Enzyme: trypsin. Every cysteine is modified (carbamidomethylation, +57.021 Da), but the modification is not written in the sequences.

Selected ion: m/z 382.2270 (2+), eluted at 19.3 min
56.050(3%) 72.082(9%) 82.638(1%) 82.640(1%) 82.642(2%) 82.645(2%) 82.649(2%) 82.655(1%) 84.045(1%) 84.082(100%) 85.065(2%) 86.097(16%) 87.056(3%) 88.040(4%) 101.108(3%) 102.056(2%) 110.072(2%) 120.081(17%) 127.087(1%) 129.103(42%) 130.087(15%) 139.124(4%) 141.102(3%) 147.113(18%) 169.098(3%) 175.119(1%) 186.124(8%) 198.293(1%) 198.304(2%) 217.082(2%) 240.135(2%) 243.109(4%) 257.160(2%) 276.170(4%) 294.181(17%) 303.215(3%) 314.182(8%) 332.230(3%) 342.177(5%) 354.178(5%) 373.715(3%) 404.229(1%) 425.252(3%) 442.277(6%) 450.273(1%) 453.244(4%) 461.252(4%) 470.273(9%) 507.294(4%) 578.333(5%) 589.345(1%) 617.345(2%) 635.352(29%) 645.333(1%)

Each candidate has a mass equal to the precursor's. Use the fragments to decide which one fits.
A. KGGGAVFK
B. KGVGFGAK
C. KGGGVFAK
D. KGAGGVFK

D (KGAGGVFK).

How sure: near certain
Assigned peaks: 147.113 -> y1 +K; 294.181 -> y2 +F; 450.273 -> y4 +GV; 507.294 -> y5 +G; 578.333 -> y6 +A; 635.352 -> y7 +G; 186.124 -> b2 +KG; 257.160 -> b3 +A; 314.182 -> b4 +G; 470.273 -> b6 +GV; 617.345 -> b7 +F; 129.103 -> y1-H2O; 130.087 -> y1-NH3; 276.170 -> y2-H2O; 169.098 -> b2-NH3; 240.135 -> b3-NH3; 354.178 -> b5-NH3; 453.244 -> b6-NH3; 101.108 -> a1; 442.277 -> a6; 589.345 -> a7; 373.715 -> precursor-NH3(2+); 243.109 -> int. GAGG; 72.082 -> immonium V; 84.082 -> immonium K-NH3; 120.081 -> immonium F